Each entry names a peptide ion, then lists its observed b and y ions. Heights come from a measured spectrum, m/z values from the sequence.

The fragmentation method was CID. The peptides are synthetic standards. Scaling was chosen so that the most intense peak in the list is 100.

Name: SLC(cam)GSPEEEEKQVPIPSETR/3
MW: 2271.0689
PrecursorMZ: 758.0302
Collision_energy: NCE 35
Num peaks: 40
246.624 1 y4(2+)
276.167 2 y2
295.151 1 y5(2+)
361.154 4 b3
400.219 8 y7(2+)
405.209 1 y3
418.175 2 b4
449.753 1 y8(2+)
505.208 4 b5
577.830 5 y10(2+)
589.294 15 y5
602.260 2 b6
623.766 2 b11(2+)
642.351 8 y11(2+)
687.796 11 b12(2+)
702.378 3 y6
706.873 5 y12(2+)
737.330 74 b13(2+)
771.394 3 y13(2+)
785.856 2 b14(2+)
799.431 100 y7
835.915 1 y14(2+)
842.398 8 b15(2+)
860.345 3 b8
884.442 20 y15(2+)
890.925 2 b16(2+)
898.499 4 y8
927.958 4 y16(2+)
934.441 3 b17(2+)
956.468 33 y17(2+)
989.388 2 b9
998.962 4 b18(2+)
1026.558 2 y9
1036.484 37 y18(2+)
1049.486 3 b19(2+)
1118.431 2 b10
1154.653 3 y10
1283.695 1 y11
1374.584 1 b12
1473.653 3 b13

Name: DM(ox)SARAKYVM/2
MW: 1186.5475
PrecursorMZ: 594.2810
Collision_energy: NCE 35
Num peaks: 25
249.127 7 y2
263.070 8 b2
289.124 2 b5(2+)
306.165 1 y5(2+)
350.102 1 b3
384.215 2 y6(2+)
388.690 4 b7(2+)
412.190 4 y3
419.734 4 y7(2+)
421.139 2 b4
463.250 3 y8(2+)
470.221 20 b8(2+)
519.755 49 b9(2+)
536.768 21 y9(2+)
540.285 6 y4
577.240 21 b5
611.322 3 y5
648.277 13 b6
767.423 12 y6
776.372 100 b7
838.460 5 y7
925.492 4 y8
939.435 8 b8
1038.504 7 b9
1072.528 1 y9

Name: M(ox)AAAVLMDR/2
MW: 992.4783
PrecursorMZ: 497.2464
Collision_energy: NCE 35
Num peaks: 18
175.119 14 y1
219.080 41 b2
290.117 37 b3
290.146 37 y2
317.173 4 y5(2+)
361.154 43 b4
388.210 8 y7(2+)
421.186 28 y3
423.729 5 y8(2+)
460.222 48 b5
534.270 63 y4
573.307 14 b6
633.339 62 y5
704.347 100 b7
704.376 100 y6
775.413 52 y7
819.374 7 b8
846.450 31 y8

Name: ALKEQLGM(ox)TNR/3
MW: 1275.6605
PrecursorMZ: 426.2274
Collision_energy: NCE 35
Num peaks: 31
157.115 11 b3(2+)
175.119 1 y1
185.128 9 b2
195.608 1 y3(2+)
221.637 1 b4(2+)
269.126 4 y4(2+)
285.666 1 b5(2+)
289.162 7 y2
297.637 10 y5(2+)
313.223 1 b3
342.208 9 b6(2+)
354.179 6 y6(2+)
370.719 8 b7(2+)
390.210 11 y3
418.208 2 y7(2+)
442.266 1 b4
444.236 2 b8(2+)
482.729 3 y8(2+)
494.760 1 b9(2+)
537.245 22 y4
546.777 100 y9(2+)
551.782 1 b10(2+)
570.325 9 b5
594.266 21 y5
603.319 8 y10(2+)
683.409 6 b6
707.350 1 y6
740.430 2 b7
835.409 1 y7
887.466 1 b8
964.452 1 y8

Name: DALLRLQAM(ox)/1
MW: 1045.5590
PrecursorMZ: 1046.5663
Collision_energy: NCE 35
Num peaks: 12
300.155 1 b3
365.149 1 y3
413.239 3 b4
478.233 1 y4
569.341 10 b5
634.334 1 y5
682.425 4 b6
747.418 1 y6
810.483 6 b7
860.502 2 y7
881.520 39 b8
931.539 100 y8

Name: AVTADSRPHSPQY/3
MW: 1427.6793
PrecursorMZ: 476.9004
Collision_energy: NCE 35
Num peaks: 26
171.113 8 b2
182.081 12 y1
272.160 1 b3
310.140 1 y2
316.145 1 y5(2+)
343.198 1 b4
351.182 1 b7(2+)
399.709 1 b8(2+)
407.193 2 y3
442.722 1 y7(2+)
458.225 4 b5
468.238 2 b9(2+)
486.238 11 y8(2+)
494.225 1 y4
511.754 1 b10(2+)
543.752 4 y9(2+)
545.257 1 b6
560.281 1 b11(2+)
579.270 8 y10(2+)
624.310 57 b12(2+)
629.794 100 y11(2+)
701.358 1 b7
728.336 1 y6
935.469 1 b9
971.469 1 y8
1022.501 1 b10

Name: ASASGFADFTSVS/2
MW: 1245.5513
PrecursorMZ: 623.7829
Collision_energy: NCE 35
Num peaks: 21
205.118 10 y2
230.114 5 b3
292.150 1 y3
317.146 14 b4
374.167 10 b5
393.198 6 y4
521.235 79 b6
540.266 23 y5
592.273 100 b7
655.293 27 y6
707.299 25 b8
726.330 51 y7
854.368 4 b9
873.399 8 y8
930.420 14 y9
955.416 3 b10
1017.452 11 y10
1042.448 27 b11
1088.490 4 y11
1141.516 12 b12
1175.521 1 y12

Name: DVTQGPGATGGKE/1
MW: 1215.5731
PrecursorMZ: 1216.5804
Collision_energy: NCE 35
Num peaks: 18
390.198 3 y4
444.209 1 b4
491.246 14 y5
501.230 1 b5
562.283 6 y6
598.283 1 b6
619.305 4 y7
655.305 1 b7
716.357 56 y8
726.342 8 b8
773.379 100 y9
827.389 8 b9
884.411 34 b10
901.437 5 y10
941.432 5 b11
1002.485 48 y11
1069.527 8 b12
1101.553 60 y12